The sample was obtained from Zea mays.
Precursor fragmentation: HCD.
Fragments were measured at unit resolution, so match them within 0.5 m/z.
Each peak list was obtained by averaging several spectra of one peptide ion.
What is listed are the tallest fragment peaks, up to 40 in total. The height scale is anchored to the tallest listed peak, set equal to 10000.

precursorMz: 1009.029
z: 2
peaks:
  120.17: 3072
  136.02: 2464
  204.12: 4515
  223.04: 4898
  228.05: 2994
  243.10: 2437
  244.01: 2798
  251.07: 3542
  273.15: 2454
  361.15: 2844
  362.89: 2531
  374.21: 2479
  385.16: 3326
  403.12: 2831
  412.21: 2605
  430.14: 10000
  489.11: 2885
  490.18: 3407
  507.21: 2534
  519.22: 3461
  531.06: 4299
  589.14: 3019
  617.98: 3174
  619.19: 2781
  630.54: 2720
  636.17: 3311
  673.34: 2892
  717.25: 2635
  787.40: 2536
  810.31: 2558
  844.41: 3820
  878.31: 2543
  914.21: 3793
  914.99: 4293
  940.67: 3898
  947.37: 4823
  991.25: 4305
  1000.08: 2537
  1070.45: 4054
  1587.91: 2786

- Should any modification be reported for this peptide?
  No, none to report.

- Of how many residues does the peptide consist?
  It contains 18 residues.

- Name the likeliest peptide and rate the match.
  HIQGVQFHPESIITPEGK, probability 0.99

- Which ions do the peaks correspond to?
  120.17 Imm-F | 204.12 y2 | 223.04 a2 | 251.07 b2 | 361.15 b3-H2O | 412.21 y4-H2O | 430.14 y4 | 507.21 a5 | 531.06 y5 | 810.31 b7 | 844.41 y8 | 940.67 y17 2+ | 947.37 b8 | 1000.08 precursor-H2O 2+ | 1070.45 y10 | 1587.91 b14

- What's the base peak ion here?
  Identity of m/z 430.14: y4 - the last 4 residues (PEGK), charge 1+.

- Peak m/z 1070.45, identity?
  At m/z 1070.45 the ion is y10, which denotes the last 10 residues (PESIITPEGK), charge 1+.

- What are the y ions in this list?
  y2, y4, y5, y8, y10 and y17.